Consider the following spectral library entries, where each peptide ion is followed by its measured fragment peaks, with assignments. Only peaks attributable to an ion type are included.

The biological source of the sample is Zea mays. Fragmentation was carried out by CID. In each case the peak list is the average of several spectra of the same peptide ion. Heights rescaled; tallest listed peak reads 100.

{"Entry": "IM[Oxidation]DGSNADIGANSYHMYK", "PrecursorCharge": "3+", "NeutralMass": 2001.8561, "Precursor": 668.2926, "mzs": [310.1695, 376.1481, 441.2083, 502.1922, 520.1972, 535.7300, 578.2666, 592.2714, 616.2309, 634.2418, 641.2792, 688.2548, 705.2788, 741.3277, 756.3037, 802.2903, 803.2788, 814.3499, 820.3030, 828.3586, 871.8611, 942.4001, 945.3850, 990.4113, 1013.4383, 1053.4363, 1070.4583, 1183.5411, 1298.5720], "intensities": [13, 11, 21, 14, 15, 19, 32, 11, 13, 46, 15, 12, 24, 24, 34, 13, 14, 9, 94, 36, 18, 54, 19, 10, 29, 16, 100, 17, 11], "assignment": ["y2", "b3", "y3", "b5-H2O", "b5", "y9++", "y4", "y10++", "b6-H2O", "b6", "y11-NH3++", "b7-NH3", "b7", "y5", "b8-CH4SO", "b8-H2O", "b8-NH3", "y15++", "b8", "y6", "y16++", "y7", "y17++", "b10", "y8", "y9-NH3", "y9", "y10", "y11"]}
Probability: 0.99

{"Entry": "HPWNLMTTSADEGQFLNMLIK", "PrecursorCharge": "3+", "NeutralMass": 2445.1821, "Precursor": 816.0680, "mzs": [373.2738, 375.1444, 440.7027, 482.2206, 504.3128, 525.7365, 535.2375, 561.2542, 618.3545, 618.7677, 627.7722, 648.3154, 692.2938, 720.8040, 731.4370, 779.3535, 784.8315, 858.3657, 862.3895, 878.5039, 880.4010, 963.4324, 981.4461, 1006.5621, 1037.4471, 1050.4669, 1063.5815, 1068.4789, 1139.5142, 1192.6241, 1254.5406, 1307.6501], "intensities": [15, 13, 14, 21, 19, 26, 16, 22, 61, 13, 17, 45, 19, 14, 79, 69, 16, 18, 22, 100, 45, 21, 34, 28, 14, 18, 64, 19, 20, 16, 15, 16], "assignment": ["y3", "int TSAD", "b7++", "b8-H2O++", "y4", "b9-H2O++", "b4", "b10-H2O++", "y5", "b11-H2O++", "b11++", "b5", "b12++", "b13++", "y6", "b6", "b14++", "b15++", "b7-H2O", "y7", "b7", "b8-H2O", "b8", "y8", "b18++", "b9-H2O", "y9", "b9", "b10", "y10", "b11", "y11"]}
Probability: 0.99